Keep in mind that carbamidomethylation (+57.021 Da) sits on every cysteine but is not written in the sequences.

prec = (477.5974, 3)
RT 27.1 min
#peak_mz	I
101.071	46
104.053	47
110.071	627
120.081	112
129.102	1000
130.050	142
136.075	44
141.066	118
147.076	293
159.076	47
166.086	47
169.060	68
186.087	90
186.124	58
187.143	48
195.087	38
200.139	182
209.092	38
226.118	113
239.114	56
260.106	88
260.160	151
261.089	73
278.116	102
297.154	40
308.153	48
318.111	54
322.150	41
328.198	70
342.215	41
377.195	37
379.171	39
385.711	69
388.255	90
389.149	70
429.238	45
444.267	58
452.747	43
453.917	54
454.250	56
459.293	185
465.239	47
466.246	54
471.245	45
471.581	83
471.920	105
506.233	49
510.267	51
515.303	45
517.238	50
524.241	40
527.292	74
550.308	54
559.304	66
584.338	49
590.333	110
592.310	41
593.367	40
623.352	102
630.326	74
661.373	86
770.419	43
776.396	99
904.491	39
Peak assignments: {"y1": 147.076, "y2": 260.160, "y3": 388.255, "y4": 459.293, "y5": 590.333, "y6": 661.373, "y7": 776.396, "y8": 904.491, "y8^2": 452.747, "y10^2": 559.304, "y11^2": 623.352, "y12^3": 453.917, "b2": 186.087, "b5": 527.292, "b6^2": 328.198, "b7": 770.419, "b7^2": 385.711, "y1-17": 130.050, "b2-17": 169.060, "b3-17": 297.154, "b5-17": 510.267, "b7-17^2": 377.195, "prec-17^3": 471.920, "DAM internal": 318.111, "KNV internal": 342.215, "DAMA internal": 389.149, "Q immonium": 101.071, "M immonium": 104.053, "y12^3 M+1": 454.250}
Candidate peptides:
#1 ANKNVKDAMAKIQ - very high
Calculated mass: 1429.7711 Da; Bond coverage: 11 of 12; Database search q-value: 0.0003; Organism: Homo sapiens; Neutral mass: 1429.770 Da; Stretches of unproven order: N4-V5

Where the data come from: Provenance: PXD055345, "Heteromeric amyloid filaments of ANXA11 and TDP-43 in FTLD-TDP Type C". Material from Homo sapiens was analysed. Sample conditions: material: prefrontal cortex, sarkosyl-insoluble filament extract; clinical group: FTLD-TDP type C; extract: sarkosyl-insoluble, chymotrypsin digest; fraction: 3. Digestion: chymotrypsin. Acquisition details: instrument Q Exactive Plus, fragmentation HCD.